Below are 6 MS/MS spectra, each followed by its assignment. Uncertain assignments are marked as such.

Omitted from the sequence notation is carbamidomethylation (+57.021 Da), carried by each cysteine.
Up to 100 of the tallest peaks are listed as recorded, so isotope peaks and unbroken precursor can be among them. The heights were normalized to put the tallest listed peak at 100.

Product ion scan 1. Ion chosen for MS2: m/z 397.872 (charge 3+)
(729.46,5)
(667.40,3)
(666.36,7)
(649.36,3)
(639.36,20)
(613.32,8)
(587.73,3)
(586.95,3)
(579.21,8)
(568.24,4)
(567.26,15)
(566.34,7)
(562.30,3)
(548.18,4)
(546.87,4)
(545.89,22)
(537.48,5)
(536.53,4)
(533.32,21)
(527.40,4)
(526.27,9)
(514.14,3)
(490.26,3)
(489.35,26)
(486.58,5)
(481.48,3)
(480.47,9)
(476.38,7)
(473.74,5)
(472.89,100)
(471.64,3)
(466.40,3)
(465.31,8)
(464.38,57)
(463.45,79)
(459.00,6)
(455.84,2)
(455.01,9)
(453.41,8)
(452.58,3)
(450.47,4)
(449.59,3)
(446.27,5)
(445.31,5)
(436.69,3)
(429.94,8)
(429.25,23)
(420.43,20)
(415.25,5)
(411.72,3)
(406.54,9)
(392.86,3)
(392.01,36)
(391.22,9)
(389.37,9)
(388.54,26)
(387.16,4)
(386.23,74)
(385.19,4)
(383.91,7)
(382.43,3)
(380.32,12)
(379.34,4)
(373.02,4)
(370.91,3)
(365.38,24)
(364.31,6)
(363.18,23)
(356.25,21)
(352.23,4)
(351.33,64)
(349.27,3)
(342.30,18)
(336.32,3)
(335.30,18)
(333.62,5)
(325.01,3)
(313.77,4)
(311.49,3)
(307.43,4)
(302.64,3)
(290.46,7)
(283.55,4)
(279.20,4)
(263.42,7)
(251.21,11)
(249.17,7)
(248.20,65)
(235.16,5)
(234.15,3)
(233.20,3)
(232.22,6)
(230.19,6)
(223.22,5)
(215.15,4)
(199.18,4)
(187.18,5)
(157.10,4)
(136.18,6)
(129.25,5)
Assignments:
| m/z | ion |
|---|---|
| 248.20 | y2 +TK |
| 363.18 | y3 +D |
| 526.27 | y4 +Y |
| 613.32 | y5 +S |
| 489.35 | y8++ +HIN |
| 545.89 | y9++ +L |
| 215.15 | b2 +TL |
| 666.36 | b6 |
| 472.89 | b8++ +YD |
| 480.47 | y8-H2O++ |
| 392.01 | prec-H2O+++ |
| 527.40 | y4 isotope |
| 667.40 | b6 isotope |
Candidates, best first:
#1 TLHINSYDTK (confident)
Protein's organism: Magallana gigas | Residues the ladder does not order: H3-N5, T9-K10

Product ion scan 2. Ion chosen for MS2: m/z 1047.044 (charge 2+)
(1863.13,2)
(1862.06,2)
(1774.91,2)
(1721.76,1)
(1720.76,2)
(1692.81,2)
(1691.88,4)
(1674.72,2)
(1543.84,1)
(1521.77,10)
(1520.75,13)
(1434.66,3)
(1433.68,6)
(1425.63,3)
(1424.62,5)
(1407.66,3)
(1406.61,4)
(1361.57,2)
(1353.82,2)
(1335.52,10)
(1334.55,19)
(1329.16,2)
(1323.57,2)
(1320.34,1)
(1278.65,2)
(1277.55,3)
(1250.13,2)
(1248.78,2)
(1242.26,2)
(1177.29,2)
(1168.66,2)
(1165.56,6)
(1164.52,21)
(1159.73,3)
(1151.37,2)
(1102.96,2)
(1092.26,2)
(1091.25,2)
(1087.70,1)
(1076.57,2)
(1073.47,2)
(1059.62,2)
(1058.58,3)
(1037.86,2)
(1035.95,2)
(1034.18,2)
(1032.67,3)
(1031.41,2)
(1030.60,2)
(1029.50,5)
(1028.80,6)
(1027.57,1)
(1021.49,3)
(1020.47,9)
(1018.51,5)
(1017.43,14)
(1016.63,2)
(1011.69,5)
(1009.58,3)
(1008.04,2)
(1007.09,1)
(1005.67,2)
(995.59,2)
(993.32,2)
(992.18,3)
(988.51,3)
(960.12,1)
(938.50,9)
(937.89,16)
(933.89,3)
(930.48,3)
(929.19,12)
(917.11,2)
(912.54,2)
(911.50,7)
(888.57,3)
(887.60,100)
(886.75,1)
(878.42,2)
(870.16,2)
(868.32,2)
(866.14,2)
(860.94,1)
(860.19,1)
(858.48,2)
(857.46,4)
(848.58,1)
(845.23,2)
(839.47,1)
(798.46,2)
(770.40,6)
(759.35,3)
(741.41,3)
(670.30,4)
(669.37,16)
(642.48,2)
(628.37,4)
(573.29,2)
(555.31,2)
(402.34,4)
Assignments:
| m/z | ion |
|---|---|
| 669.37 | y7 |
| 770.40 | y8 +T |
| 857.46 | y9 +S |
| 1017.43 | y10 +C |
| 1164.52 | y11 +F |
| 1277.55 | y12 +L |
| 1334.55 | y13 +G |
| 1433.68 | y14 +V |
| 1520.75 | y15 +S |
| 887.60 | y18++ +PGV |
| 937.89 | y19++ +T |
| 573.29 | b6 |
| 759.35 | b8 +SV |
| 1076.57 | b11 +GLF |
| 1424.62 | b14 +CST |
| 1691.88 | b17 +PAV |
| 929.19 | y19-H2O++ |
| 741.41 | b8-H2O |
| 798.46 | b9-H2O |
| 911.50 | b10-H2O |
| 1058.58 | b11-H2O |
| 1406.61 | b14-H2O |
| 670.30 | y7 isotope |
| 858.48 | y9 isotope |
| 912.54 | b10-H2O isotope |
| 1018.51 | y10 isotope |
| 1059.62 | b11-H2O isotope |
| 1165.56 | y11 isotope |
| 1278.65 | y12 isotope |
| 1335.52 | y13 isotope |
| 1407.66 | b14-H2O isotope |
| 1425.63 | b14 isotope |
| 1434.66 | y14 isotope |
| 1692.81 | b17 isotope |
Candidates, best first:
#1 FATPGVSVGLFCSTPAVAVGR (confident)
Residues the ladder does not order: F1-A2, P4-V6, P15-V17, A18-R21

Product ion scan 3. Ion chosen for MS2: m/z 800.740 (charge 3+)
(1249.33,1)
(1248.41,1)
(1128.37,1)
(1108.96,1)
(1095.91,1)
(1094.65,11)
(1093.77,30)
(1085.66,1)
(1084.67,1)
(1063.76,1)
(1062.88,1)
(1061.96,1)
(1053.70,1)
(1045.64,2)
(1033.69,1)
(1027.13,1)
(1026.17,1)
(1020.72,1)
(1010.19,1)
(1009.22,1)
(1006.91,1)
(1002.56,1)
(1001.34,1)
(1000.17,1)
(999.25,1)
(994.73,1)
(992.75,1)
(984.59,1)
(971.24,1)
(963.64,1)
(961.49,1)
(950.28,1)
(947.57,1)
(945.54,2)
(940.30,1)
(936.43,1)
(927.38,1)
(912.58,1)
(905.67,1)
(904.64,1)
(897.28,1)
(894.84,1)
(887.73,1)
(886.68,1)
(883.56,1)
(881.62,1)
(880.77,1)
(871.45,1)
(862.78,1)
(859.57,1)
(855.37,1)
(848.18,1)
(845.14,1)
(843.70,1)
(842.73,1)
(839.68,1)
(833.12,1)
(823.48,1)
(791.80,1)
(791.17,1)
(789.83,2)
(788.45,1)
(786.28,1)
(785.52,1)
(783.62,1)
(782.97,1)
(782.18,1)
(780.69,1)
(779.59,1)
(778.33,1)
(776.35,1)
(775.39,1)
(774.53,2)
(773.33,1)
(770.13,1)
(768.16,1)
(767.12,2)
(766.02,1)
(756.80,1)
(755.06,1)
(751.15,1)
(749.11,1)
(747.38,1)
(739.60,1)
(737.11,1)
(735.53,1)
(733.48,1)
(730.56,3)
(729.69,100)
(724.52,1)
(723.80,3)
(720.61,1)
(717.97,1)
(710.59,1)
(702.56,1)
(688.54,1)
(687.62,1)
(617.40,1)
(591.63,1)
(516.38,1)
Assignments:
| m/z | ion |
|---|---|
| 1093.77 | y20++ |
| 729.69 | y20+++ |
Candidates, best first:
#1 TLPSLQDLINHYTESADGLGQK (possible)

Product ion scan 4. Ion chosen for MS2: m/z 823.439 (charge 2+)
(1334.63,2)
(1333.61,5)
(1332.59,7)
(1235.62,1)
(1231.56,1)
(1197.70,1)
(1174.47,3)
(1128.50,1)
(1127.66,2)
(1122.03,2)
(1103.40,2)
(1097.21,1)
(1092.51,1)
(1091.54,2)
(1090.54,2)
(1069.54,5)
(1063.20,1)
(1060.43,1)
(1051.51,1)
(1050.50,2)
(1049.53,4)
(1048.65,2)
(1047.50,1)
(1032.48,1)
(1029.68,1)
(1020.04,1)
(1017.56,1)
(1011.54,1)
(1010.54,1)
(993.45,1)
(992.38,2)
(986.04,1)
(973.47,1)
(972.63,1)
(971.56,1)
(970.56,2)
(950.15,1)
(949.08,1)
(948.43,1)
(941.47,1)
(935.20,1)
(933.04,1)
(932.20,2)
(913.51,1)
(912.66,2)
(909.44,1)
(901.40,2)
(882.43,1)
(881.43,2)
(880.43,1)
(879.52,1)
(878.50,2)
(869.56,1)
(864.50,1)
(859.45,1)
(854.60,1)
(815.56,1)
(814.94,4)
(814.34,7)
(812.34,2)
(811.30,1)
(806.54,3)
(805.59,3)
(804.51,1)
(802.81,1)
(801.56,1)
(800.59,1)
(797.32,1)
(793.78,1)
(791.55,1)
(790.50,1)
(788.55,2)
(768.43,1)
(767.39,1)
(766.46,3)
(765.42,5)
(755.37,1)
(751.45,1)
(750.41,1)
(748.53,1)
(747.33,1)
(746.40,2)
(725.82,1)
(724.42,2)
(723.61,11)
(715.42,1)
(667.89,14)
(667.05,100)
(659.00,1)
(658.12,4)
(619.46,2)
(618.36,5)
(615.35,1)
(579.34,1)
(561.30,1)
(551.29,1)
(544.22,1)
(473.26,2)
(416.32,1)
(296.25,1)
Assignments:
| m/z | ion |
|---|---|
| 618.36 | y6 |
| 765.42 | y7 +F |
| 992.38 | y9 +NL |
| 1049.53 | y10 +G |
| 1332.59 | y12 +PW |
| 667.05 | y12++ |
| 723.61 | y13++ +I |
| 619.46 | y6 isotope |
| 766.46 | y7 isotope |
| 993.45 | y9 isotope |
| 1050.50 | y10 isotope |
| 1333.61 | y12 isotope |
Candidates, best first:
#1 LSIPWGNLFGGTEVR (confident)
Residues the ladder does not order: L1-S2, P4-W5, N7-L8, G10-R15

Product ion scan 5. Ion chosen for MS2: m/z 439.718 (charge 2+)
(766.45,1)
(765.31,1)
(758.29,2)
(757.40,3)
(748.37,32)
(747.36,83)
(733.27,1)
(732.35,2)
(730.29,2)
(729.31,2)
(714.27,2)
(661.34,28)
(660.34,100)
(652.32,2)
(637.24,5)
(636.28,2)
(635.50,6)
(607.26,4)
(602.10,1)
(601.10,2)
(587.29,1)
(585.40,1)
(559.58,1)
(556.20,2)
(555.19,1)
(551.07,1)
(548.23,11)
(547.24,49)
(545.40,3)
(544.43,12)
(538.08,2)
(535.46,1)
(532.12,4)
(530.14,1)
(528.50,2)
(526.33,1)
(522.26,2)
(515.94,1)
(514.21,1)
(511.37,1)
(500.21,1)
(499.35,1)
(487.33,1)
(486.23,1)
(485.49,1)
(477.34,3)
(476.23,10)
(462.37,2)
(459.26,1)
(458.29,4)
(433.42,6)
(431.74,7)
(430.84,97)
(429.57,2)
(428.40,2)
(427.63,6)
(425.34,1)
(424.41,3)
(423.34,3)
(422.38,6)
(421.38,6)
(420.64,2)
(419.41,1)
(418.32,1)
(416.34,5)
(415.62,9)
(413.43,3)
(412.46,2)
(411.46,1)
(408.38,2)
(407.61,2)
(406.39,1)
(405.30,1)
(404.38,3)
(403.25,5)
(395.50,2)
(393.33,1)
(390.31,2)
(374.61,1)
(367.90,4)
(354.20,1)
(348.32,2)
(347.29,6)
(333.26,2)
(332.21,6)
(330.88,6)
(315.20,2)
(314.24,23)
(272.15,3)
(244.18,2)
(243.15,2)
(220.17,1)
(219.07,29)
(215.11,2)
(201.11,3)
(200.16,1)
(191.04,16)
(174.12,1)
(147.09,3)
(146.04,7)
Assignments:
| m/z | ion |
|---|---|
| 147.09 | y1 +K |
| 347.29 | y3 +AE |
| 476.23 | y4 +E |
| 547.24 | y5 +A |
| 660.34 | y6 +L |
| 747.36 | y7 +S |
| 219.07 | b2 +MS |
| 332.21 | b3 +L |
| 403.25 | b4 +A |
| 732.35 | b7 +EAE |
| 458.29 | y4-H2O |
| 729.31 | y7-H2O |
| 201.11 | b2-H2O |
| 314.24 | b3-H2O |
| 191.04 | a2 |
| 430.84 | prec-H2O++ |
| 459.26 | y4-H2O isotope |
| 477.34 | y4 isotope |
| 548.23 | y5 isotope |
| 661.34 | y6 isotope |
| 733.27 | b7 isotope |
| 748.37 | y7 isotope |
Candidates, best first:
#1 MSLAEAEK (confident)
Residues the ladder does not order: A6-E7

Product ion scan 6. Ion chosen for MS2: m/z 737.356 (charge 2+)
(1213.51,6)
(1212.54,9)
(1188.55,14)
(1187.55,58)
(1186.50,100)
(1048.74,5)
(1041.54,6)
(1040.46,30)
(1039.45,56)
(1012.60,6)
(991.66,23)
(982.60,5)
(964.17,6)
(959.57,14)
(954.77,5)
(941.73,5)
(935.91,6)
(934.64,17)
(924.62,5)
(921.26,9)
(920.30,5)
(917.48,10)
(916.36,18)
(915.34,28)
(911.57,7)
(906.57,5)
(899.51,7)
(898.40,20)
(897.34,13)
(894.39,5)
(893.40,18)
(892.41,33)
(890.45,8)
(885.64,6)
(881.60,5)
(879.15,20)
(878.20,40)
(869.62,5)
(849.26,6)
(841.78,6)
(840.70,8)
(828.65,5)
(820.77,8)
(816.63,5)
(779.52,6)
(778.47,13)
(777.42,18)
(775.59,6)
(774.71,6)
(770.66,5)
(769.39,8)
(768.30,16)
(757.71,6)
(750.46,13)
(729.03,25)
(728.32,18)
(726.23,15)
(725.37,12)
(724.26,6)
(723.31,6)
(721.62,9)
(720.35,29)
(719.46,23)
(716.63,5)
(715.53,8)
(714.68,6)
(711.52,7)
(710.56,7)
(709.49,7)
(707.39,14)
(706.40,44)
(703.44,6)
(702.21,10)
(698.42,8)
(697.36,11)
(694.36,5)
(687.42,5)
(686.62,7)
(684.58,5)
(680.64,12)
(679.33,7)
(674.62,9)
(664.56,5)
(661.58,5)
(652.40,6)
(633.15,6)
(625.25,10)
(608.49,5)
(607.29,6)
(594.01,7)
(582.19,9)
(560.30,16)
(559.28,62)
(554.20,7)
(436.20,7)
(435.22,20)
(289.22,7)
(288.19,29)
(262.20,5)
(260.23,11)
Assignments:
| m/z | ion |
|---|---|
| 262.20 | y2 +DK |
| 559.28 | y5 +PSI |
| 706.40 | y6 +F |
| 777.42 | y7 +A |
| 892.41 | y8 +D |
| 1039.45 | y9 +F |
| 1186.50 | y10 +F |
| 288.19 | b2 +TW |
| 435.22 | b3 +F |
| 582.19 | b4 +F |
| 697.36 | b5 +D |
| 768.30 | b6 +A |
| 915.34 | b7 +F |
| 1212.54 | b10 +PSI |
| 679.33 | b5-H2O |
| 897.34 | b7-H2O |
| 260.23 | a2 |
| 554.20 | a4 |
| 728.32 | prec-H2O++ |
| 436.20 | b3 isotope |
| 560.30 | y5 isotope |
| 707.39 | y6 isotope |
| 769.39 | b6 isotope |
| 893.40 | y8 isotope |
| 916.36 | b7 isotope |
| 1040.46 | y9 isotope |
| 1187.55 | y10 isotope |
| 1213.51 | b10 isotope |
Candidates, best first:
#1 TWFFDAFPSIDK (confident)
Residues the ladder does not order: T1-W2, P8-I10, D11-K12

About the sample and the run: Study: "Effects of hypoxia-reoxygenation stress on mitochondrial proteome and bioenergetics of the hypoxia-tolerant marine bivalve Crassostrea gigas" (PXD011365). Sample species: Magallana gigas. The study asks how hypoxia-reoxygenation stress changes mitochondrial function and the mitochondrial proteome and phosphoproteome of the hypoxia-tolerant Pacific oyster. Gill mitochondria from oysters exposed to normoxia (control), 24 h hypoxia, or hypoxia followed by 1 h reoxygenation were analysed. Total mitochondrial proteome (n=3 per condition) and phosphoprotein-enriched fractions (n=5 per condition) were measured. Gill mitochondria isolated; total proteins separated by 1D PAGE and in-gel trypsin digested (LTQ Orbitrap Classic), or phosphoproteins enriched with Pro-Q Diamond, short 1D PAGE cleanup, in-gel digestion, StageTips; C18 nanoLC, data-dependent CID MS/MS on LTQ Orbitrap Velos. Experimental condition: material: gill mitochondria; extract: phosphoprotein-enriched mitochondrial proteins. Protease for the digest: trypsin. The fragment scans are low resolution (about ±0.5 m/z).